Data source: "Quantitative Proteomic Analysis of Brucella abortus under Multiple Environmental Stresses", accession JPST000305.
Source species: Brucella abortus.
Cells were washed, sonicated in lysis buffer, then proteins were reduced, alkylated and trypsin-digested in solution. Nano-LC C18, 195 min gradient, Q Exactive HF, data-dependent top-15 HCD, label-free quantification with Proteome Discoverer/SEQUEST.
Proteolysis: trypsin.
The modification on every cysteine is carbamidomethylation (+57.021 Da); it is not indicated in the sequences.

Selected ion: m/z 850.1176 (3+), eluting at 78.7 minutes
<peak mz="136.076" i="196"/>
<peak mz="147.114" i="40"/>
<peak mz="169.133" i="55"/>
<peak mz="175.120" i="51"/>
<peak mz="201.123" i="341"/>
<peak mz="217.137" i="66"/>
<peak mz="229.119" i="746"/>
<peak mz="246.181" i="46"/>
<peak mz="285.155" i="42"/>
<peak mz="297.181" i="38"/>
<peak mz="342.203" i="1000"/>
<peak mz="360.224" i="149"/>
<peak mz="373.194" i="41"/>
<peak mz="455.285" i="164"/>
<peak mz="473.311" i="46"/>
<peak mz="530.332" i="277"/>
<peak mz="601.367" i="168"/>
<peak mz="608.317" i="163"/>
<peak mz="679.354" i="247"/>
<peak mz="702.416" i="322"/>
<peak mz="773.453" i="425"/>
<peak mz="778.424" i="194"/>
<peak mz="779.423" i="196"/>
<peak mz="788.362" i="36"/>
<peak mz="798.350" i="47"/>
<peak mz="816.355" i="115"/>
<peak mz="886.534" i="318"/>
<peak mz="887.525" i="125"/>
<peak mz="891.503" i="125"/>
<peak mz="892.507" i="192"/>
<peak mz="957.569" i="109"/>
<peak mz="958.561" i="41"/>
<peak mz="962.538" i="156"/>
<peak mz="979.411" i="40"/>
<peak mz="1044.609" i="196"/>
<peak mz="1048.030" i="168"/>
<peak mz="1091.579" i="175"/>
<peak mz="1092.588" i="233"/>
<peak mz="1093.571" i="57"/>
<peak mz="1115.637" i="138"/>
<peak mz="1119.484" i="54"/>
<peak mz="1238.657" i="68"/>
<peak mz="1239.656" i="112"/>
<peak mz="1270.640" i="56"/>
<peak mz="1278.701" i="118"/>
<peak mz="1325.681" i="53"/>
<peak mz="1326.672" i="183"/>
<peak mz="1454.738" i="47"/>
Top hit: DILLPSDGTMGGLYASALATAGLNVK (prob. 0.99)
Modifications: none
Source protein: DgoK, 2-dehydro-3-deoxygalactonokinase (dgoK, Q579F6)
Protein positions: 259-284
Taxon: Brucella abortus
Residues the ladder does not order: D1-I2, P5-L13
Matched peaks:
136.076 → Y immonium
147.114 → y1
201.123 → a2
229.119 → b2
246.181 → y2
285.155 → internal GLN
342.203 → b3
360.224 → y3
455.285 → b4
473.311 → y4
530.332 → y5
601.367 → y6
702.416 → y7
773.453 → y8
886.534 → y9
957.569 → y10
1044.609 → y11
1115.637 → y12
1270.640 → b13
1278.701 → y13